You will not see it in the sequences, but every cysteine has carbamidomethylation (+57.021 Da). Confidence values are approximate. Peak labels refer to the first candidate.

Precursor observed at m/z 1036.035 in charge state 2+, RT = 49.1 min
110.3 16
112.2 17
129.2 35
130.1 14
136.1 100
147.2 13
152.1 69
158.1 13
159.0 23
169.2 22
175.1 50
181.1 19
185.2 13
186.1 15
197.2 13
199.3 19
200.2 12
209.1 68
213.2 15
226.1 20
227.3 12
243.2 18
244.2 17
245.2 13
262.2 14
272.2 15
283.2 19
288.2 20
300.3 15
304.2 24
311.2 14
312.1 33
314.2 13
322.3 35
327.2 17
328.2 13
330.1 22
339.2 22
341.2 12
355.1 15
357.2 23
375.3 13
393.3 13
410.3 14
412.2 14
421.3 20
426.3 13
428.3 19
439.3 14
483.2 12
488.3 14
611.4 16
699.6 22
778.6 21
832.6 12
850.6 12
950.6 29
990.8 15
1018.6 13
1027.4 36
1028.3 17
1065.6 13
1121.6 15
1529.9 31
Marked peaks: 136.1 immonium Y, 158.1 y(1)-NH3, 159.0 immonium W, 175.1 y(1), 181.1 a(2), 209.1 b(2), 262.2 y(2), 304.2 b(3)-H2O, 322.3 b(3), 357.2 y(3)-H2O, 375.3 y(3), 393.3 a(4), 421.3 b(4), 488.3 y(4), 611.4 y(9)^2, 699.6 b(12)^2, 950.6 y(7), 1027.4 prec-H2O^2, 1065.6 y(8), 1121.6 b(10)
Best hit: HALVCGPDRDYLWILSR
Est. probability: 99%
Also possible: none found
Chemical formula: C93H143N27O25S | Backbone bonds with an ion: 11 of 16 | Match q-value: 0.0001 | Organism: Escherichia coli | Neutral mass: 2070.055 Da | Order not shown by the fragments: H1-A2, C5-D8, Y11-L12

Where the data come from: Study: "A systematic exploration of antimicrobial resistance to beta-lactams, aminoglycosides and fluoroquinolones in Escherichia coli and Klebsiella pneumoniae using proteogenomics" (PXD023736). Source species: Escherichia coli. Clinical Escherichia coli and Klebsiella pneumoniae isolates were profiled by whole genome sequencing, broth microdilution susceptibility testing and shotgun proteomics to see which antimicrobial resistance proteins can be detected by LC-MS/MS and explain resistance to beta-lactams, aminoglycosides and fluoroquinolones. Protein abundances, including porins, were compared between resistant and susceptible isolates. The sample: material: cell pellet; medium: Mueller-Hinton II broth; time: overnight culture. Proteins were cut into peptides with trypsin. Spectra from Orbitrap Fusion Lumos, fragmentation method HCD. MS2 resolution: low (0.5 m/z tolerance).